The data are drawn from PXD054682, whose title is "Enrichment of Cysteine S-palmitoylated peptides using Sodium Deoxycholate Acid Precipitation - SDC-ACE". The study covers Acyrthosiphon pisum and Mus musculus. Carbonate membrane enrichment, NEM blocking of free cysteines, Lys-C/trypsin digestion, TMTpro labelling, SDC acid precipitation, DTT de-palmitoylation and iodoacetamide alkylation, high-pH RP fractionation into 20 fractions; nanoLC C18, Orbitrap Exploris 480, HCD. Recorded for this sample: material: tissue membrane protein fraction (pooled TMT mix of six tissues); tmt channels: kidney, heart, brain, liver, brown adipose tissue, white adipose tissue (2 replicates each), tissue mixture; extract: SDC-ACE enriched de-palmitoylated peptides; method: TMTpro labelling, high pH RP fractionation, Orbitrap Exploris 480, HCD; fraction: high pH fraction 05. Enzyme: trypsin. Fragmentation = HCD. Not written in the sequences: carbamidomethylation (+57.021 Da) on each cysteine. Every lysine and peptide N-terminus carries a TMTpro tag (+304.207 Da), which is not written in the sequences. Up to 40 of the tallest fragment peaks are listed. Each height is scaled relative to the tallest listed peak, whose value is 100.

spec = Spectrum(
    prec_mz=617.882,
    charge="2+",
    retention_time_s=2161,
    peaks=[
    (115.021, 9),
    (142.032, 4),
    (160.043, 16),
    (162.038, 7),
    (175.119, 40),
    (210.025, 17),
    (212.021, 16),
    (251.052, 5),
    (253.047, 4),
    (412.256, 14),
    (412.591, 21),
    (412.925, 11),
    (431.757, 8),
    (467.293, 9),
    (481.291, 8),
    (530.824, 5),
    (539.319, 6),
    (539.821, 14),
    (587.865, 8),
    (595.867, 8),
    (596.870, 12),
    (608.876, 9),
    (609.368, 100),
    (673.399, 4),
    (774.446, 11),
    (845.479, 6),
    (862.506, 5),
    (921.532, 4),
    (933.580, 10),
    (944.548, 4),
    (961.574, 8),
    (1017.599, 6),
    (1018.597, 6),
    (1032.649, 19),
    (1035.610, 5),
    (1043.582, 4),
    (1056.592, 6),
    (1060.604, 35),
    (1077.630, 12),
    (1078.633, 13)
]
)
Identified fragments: 175.12 = y1, 412.26 = int VNVV, 431.76 = b5²⁺, 481.29 = b6²⁺, 530.82 = b7²⁺, 608.88 = parent-H2O²⁺, 609.37 = parent-NH3²⁺, 673.40 = y6, 774.45 = y7, 845.48 = b5-NH3, 862.51 = b5, 933.58 = a6, 944.55 = b6-NH3, 961.57 = b6
Peptide: RTSVNVVR
Confidence in the match: firm
Theoretical neutral mass: 1233.7478 Da
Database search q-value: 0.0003
Protein match: Carbamoyl-phosphate synthase [ammonia], mitochondrial (Cps1, Q8C196)